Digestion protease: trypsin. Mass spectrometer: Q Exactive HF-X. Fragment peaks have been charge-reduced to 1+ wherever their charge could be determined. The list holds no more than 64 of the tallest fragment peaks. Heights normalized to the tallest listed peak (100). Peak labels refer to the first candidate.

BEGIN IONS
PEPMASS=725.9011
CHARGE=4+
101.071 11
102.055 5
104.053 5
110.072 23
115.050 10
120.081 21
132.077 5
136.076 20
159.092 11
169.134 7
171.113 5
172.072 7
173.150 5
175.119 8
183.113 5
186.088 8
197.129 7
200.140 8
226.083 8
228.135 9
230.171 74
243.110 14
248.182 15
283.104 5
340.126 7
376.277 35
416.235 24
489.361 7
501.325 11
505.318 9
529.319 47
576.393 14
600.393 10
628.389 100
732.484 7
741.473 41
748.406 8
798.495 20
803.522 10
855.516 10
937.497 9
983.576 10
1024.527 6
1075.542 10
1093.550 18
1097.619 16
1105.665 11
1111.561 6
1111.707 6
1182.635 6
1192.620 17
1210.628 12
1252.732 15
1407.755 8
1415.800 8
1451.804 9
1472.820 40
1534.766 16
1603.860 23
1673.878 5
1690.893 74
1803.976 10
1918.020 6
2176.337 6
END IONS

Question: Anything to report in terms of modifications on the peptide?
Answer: Yes, it carries a TMT 6/10/11-plex tag on the N-terminus, a TMT 6/10/11-plex tag on K16 and a TMT 6/10/11-plex tag on K20.

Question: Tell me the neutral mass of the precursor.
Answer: Neutral mass = 4 × (m/z − 1.00728) = 2899.575 Da.

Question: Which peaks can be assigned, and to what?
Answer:
376.277 → y1
505.318 → y2
748.406 → y4
1105.665 → y5
1252.732 → y6
1415.800 → y7
1472.820 → y8
1603.860 → y9
1690.893 → y10
1803.976 → y11
1918.020 → y12
416.235 → b2
529.319 → b3
628.389 → b4
741.473 → b5
798.495 → b6
855.516 → b7
983.576 → b8
1097.619 → b9
1673.878 → y10-NH3
501.325 → a3
600.393 → a4
115.050 → int(GG)
171.113 → int(IG)
186.088 → int(GQ)
200.140 → int(NI-CO)
228.135 → int(NI)
243.110 → int(QN)
101.071 → Q immonium
102.055 → E immonium
104.053 → M immonium
120.081 → F immonium
136.076 → Y immonium
230.171 → cleaved tag

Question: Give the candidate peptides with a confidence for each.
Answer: (+229.16)-GEIVIGGQNISMGYFK(+229.16)NEEK(+229.16)
Match confidence: 99%

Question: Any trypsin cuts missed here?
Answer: Yes; the enzyme missed 1, after K16.

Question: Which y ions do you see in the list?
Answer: y1, y2, y4, y5, y6, y7, y8, y9, y10, y11 and y12.

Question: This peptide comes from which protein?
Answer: Long-chain-fatty-acid--CoA ligase 4 (ACSL4, O60488), residues 517 to 536.